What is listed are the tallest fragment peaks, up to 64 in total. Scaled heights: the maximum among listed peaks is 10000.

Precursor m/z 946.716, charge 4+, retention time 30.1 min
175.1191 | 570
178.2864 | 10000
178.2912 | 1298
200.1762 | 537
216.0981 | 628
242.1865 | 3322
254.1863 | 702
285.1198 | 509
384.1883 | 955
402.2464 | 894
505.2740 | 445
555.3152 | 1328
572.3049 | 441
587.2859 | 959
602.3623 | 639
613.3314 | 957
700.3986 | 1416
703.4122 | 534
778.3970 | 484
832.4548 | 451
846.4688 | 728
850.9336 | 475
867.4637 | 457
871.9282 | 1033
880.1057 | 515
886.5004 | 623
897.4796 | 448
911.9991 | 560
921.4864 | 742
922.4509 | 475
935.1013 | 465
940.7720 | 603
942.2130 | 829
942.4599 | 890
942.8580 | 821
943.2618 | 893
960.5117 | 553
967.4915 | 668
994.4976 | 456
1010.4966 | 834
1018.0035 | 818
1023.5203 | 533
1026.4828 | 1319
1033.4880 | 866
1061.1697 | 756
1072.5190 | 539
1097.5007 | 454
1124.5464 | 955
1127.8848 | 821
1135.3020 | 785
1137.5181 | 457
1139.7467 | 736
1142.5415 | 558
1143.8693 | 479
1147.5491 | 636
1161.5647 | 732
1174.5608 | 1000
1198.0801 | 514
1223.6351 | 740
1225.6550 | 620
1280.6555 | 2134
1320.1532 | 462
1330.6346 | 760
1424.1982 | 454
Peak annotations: b21++ (1124.5464) | p-NH3++++ (942.4599) | b19++ (1010.4966) | p-H2O++++ (942.2130) | y1 (175.1191) | y7 (703.4122) | b22++ (1198.0801) | y5 (505.2740)
Suggested sequence: HTHLDIATITGGVAYM[+15.9949]NHAEVFSENQDIVVATTGR (60%); alternatively anything else (40%)
Observed mass: 3782.835 Da

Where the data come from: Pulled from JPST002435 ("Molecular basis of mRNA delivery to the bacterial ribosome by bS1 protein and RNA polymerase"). The sample is from Escherichia coli. The sample: fraction: peptide SEC fraction 5. Protein digestion was performed with trypsin. Which instrument and fragmentation? Orbitrap Fusion Lumos and HCD.